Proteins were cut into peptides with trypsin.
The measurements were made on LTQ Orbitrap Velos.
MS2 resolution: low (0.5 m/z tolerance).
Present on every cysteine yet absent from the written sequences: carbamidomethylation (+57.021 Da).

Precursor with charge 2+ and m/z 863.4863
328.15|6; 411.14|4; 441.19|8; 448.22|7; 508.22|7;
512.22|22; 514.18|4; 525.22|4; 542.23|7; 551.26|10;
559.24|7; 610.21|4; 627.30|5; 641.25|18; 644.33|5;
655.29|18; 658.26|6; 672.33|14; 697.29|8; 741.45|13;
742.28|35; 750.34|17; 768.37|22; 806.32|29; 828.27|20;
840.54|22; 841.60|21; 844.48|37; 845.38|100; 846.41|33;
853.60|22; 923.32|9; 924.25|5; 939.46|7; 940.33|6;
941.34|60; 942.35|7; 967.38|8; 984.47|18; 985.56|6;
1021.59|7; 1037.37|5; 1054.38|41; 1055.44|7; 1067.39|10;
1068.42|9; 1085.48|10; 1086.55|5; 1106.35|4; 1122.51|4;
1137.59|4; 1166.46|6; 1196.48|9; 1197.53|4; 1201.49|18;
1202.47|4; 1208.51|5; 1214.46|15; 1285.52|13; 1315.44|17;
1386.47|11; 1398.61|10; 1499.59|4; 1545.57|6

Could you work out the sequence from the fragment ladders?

Neutral precursor mass: 1724.958 Da, from m/z 863.4863 at charge 2+.

y series, reading in from the C-terminus, initial value water plus a proton (19.018):
y ion 328.15: +309.13 = a gap, not read here
y ion 441.19: +113.04 = L/I
y ion 512.22: +71.03 = A
y ion 641.25: +129.03 = E
y ion 742.28: +101.03 = T
y ion 941.34: +199.06 = a gap that fits A + K/Q (order open)
y ion 1054.38: +113.04 = L/I
y ion 1201.49: +147.11 = F
y ion 1315.44: +113.95 = N
y ion 1386.47: +71.03 = A
y ion 1499.59: +113.12 = L/I
The gap from the last y ion to the whole peptide (MH+) is 226.38, which corresponds to a gap that fits E + P, or L/I + L/I (order open)

b ions, from the N-terminus, starting at a proton (1.007):
b ion 411.14: +410.13 = a gap, not read here
b ion 525.22: +114.08 = N
b ion 672.33: +147.11 = F
b ion 984.47: +312.14 = tentatively R + R
b ion 1085.48: +101.01 = T
b ion 1214.46: +128.98 = E
b ion 1285.52: +71.06 = A
b ion 1398.61: +113.09 = L/I
b ion 1545.57: +146.96 = tentatively F, or M(+15.99)
Last b ion to whole peptide (MH+, less water): 162.38 = a gap, not read here

The steps fix <226.38>LANFL<199.06>TEAL<146.96><162.38>, where a mass stands for residues that they leave open. Mass does not tell L from I, so L stands for either.

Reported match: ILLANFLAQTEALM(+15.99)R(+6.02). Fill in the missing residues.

The gap of 226.38 is IL, calculated 226.168.
The gap of 199.06 is AQ, calculated 199.096.
The gap of 146.96 is M(+15.99), calculated 147.035.
The gap of 162.38 is R(+6.02), calculated 162.121.
Calculated mass 1724.959 Da; observed 1724.958 Da.

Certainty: 99%
Fragment ions: [(328.15, "y2"), (411.14, "b4"), (441.19, "y3"), (508.22, "b5-NH3"), (512.22, "y4"), (525.22, "b5"), (641.25, "y5"), (644.33, "a6"), (655.29, "b6-NH3"), (658.26, "y11 2+"), (672.33, "b6"), (741.45, "y13-H2O 2+"), (742.28, "y6"), (750.34, "y13 2+"), (768.37, "b7-NH3"), (923.32, "y8-H2O"), (941.34, "y8"), (942.35, "y8 isotope"), (967.38, "b9-NH3"), (984.47, "b9"), (985.56, "b9 isotope"), (1037.37, "y9-NH3"), (1054.38, "y9"), (1055.44, "y9 isotope"), (1085.48, "b10"), (1086.55, "b10 isotope"), (1196.48, "b11-H2O"), (1201.49, "y10"), (1202.47, "y10 isotope"), (1214.46, "b11"), (1285.52, "b12"), (1315.44, "y11"), (1386.47, "y12"), (1398.61, "b13"), (1499.59, "y13"), (1545.57, "b14")]